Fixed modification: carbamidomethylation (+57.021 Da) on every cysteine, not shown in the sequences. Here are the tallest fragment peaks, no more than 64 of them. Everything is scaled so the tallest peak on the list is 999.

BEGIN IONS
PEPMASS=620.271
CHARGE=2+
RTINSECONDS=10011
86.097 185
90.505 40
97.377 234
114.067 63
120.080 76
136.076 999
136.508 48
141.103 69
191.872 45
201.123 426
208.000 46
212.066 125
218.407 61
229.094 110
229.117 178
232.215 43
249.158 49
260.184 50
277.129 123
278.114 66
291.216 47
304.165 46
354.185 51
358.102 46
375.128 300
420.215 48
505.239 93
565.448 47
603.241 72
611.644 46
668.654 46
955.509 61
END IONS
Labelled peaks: [(278.114, "y3 +MGA"), (505.239, "b6"), (86.097, "L/I immonium"), (120.080, "F immonium")]
Leading candidate: TAGGFADDLGGMGA [60%]
Precursor neutral mass: 1238.527 Da

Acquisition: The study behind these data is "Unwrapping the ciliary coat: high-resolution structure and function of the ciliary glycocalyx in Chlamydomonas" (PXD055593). Source species: Chlamydomonas reinhardtii. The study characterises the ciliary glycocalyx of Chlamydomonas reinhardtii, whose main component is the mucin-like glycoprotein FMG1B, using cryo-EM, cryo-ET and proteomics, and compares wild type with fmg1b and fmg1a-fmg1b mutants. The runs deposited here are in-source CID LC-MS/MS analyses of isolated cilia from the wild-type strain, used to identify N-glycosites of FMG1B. Conditions of this sample: strain: M32; genotype: wild type; material: isolated cilia. Digestion enzyme: trypsin. Run on Q Exactive HF, fragmented with HCD.